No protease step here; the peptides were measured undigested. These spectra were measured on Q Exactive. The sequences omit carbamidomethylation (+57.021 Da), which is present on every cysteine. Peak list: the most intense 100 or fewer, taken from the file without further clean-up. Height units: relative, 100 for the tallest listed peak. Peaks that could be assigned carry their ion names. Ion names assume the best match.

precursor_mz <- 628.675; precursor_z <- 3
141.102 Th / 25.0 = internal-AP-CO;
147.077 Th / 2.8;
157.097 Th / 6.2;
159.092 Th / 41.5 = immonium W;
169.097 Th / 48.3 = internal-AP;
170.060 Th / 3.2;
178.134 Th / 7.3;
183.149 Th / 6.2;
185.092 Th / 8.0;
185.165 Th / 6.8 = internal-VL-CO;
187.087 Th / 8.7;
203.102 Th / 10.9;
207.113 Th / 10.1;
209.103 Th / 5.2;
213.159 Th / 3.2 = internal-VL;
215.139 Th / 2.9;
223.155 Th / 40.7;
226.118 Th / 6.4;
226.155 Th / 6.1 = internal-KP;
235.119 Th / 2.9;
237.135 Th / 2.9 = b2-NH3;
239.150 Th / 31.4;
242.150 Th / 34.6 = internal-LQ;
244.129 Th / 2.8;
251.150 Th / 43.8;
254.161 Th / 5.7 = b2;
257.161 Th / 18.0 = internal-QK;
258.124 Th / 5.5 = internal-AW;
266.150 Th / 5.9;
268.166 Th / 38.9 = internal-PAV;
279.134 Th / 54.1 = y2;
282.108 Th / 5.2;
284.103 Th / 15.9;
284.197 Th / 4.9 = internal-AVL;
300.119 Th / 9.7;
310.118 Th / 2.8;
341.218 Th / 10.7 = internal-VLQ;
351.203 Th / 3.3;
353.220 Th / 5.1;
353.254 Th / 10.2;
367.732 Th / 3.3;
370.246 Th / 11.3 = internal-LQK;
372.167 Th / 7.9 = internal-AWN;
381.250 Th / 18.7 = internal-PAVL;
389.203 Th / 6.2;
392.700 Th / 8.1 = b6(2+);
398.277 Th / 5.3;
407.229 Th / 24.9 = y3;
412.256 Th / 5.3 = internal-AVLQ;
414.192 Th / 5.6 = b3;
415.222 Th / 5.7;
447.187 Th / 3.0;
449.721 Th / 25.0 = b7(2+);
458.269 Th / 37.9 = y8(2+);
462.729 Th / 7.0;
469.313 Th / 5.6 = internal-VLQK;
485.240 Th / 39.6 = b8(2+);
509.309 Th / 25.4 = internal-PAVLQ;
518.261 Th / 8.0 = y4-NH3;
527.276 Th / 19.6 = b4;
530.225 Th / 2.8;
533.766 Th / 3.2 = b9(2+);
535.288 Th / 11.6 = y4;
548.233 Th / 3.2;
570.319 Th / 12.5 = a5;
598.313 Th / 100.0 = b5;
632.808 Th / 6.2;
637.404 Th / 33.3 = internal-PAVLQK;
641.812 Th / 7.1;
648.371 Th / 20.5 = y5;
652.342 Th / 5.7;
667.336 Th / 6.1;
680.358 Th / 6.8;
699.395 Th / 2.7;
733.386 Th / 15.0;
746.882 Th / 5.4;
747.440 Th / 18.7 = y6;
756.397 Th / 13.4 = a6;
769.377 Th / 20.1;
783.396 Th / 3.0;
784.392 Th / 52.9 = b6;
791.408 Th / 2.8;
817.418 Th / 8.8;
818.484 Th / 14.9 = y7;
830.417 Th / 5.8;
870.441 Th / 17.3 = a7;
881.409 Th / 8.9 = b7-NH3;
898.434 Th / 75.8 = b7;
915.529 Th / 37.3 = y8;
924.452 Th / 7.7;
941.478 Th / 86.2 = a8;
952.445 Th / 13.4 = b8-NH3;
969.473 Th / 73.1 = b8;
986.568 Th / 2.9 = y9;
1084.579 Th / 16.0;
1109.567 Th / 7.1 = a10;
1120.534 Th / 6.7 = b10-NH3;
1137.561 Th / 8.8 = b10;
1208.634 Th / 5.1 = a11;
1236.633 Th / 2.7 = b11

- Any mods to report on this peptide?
  None.

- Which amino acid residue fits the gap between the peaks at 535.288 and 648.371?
  They sit 113.083 apart, and that matches leucine or isoleucine (L/I) (residue mass 113.084).

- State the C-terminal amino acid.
  Y, that is, tyrosine.

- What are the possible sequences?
  RPCLAWNAPAVLQKPY
Match confidence: very likely, 90%
Close rivals: none

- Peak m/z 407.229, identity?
  m/z 407.229 is assigned as y3, that is, the last 3 residues (KPY), charge 1+.

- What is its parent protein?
  Urokinase-type plasminogen activator (Plau, P06869, Mus musculus), residues 90 to 105.

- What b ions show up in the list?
  b2, b3, b4, b5, b6, b7, b8, b9, b10 and b11.

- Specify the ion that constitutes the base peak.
  Peak m/z 598.313 -> b5: the first 5 residues (RPCLA), charge 1+.